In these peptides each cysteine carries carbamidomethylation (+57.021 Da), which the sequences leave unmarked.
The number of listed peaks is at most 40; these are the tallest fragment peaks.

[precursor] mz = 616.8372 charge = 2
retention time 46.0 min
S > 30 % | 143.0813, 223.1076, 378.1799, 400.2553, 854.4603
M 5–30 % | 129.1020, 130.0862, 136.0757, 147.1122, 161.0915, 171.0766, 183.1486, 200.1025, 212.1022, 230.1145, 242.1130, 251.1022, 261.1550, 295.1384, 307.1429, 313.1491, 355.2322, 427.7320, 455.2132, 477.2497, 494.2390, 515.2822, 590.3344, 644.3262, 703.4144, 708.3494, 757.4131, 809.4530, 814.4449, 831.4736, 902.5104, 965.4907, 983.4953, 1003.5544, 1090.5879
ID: AASTAQLLVACK
How sure: almost certain, 99%
Mods: only the fixed ones
Calculated monoisotopic mass: 1231.6595 Da
Explained intensity: 44%
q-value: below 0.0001
Observed mass: 1231.660 Da
Stretches of unproven order: none
Matched peaks:
129.1020,y1-H2O
130.0862,y1-NH3
143.0813,b2
147.1122,y1
200.1025,int AQ
212.1022,b3-H2O
230.1145,b3
307.1429,y2
313.1491,b4-H2O
355.2322,int QLL
378.1799,y3
477.2497,y4
590.3344,y5
703.4144,y6
814.4449,y7-NH3
831.4736,y7
902.5104,y8
1003.5544,y9
1090.5879,y10

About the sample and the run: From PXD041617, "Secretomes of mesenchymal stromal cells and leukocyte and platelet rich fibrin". Organism(s): Homo sapiens. Recorded for this sample: material: L-PRF conditioned medium; extract: conditioned medium, 3 kDa ultrafiltration. The protease here was trypsin. Instrument and fragmentation method: LTQ Orbitrap Elite, HCD.